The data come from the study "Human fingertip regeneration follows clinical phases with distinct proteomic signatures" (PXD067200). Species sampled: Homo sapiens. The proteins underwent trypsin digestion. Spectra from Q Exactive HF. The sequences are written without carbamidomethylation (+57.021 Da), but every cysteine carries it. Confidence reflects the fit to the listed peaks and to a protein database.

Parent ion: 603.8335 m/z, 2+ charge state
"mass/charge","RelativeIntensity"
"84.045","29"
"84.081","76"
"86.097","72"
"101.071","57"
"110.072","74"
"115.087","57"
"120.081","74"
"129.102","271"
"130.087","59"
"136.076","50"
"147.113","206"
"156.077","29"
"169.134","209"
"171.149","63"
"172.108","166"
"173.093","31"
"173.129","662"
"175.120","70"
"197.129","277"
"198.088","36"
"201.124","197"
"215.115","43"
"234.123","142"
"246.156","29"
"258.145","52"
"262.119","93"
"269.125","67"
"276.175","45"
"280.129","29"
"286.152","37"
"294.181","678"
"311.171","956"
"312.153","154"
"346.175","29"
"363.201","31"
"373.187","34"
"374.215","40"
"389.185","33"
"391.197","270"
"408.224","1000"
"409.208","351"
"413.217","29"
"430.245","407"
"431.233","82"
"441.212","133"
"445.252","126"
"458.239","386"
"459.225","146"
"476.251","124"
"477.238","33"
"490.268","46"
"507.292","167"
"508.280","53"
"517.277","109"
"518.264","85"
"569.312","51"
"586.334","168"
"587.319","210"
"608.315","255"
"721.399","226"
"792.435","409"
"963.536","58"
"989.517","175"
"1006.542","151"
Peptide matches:
1) TVGR(cit)ALYAQAR [probable]
Molecular formula: C52H87N17O16 | Source protein: Inter-alpha-trypsin inhibitor heavy chain H2 (ITIH2, P19823) | Residues: 136-146 | Order not fixed by the main ion series: T1-V2
What each peak is: imm Q-17 (84.045), imm L/I (86.097), imm Q (101.071), imm Y (136.076), a_2 (173.129), y_1 (175.120), b_2 (201.124), y_2 (246.156), b_3 (258.145), internal-GR(cit)A (286.152), y_3 (374.215), b_8-18^2 (408.224), y_4 (445.252), internal-LYAQ (476.251), y_5 (608.315), y_6 (721.399), y_7 (792.435), y_9-17 (989.517), y_9 (1006.542)